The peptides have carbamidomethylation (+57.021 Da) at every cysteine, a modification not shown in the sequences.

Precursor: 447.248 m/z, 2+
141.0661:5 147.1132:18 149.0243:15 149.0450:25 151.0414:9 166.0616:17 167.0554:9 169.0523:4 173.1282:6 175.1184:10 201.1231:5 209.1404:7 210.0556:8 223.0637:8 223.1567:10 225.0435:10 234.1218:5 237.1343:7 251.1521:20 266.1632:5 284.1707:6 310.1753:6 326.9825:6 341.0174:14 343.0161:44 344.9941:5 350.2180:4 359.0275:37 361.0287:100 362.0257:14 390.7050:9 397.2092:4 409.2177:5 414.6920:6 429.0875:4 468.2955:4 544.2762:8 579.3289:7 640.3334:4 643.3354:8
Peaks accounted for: 147.11 (y1), 310.18 (y2), 397.21 (y3), 544.28 (y4), 643.34 (y5), 390.71 (y6^2+), 251.15 (b2), 350.22 (b3), 223.16 (a2)
Top candidate: IHVFSYK
Posterior probability: 99%
PTMs: none
Molecular formula: C44H64N10O10
Share of listed intensity explained: 18%
Cleavages seen: 6 of 6
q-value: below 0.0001
Protein's organism: Homo sapiens
Measured neutral mass: 892.481 Da
Residues the ladder does not order: none

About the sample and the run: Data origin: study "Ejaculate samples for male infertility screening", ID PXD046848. The material is from Homo sapiens. Sample conditions: material: whole ejaculate; clinical group: healthy normozoospermic fertile. The peptides result from digestion with trypsin. MS used: Q Exactive HF.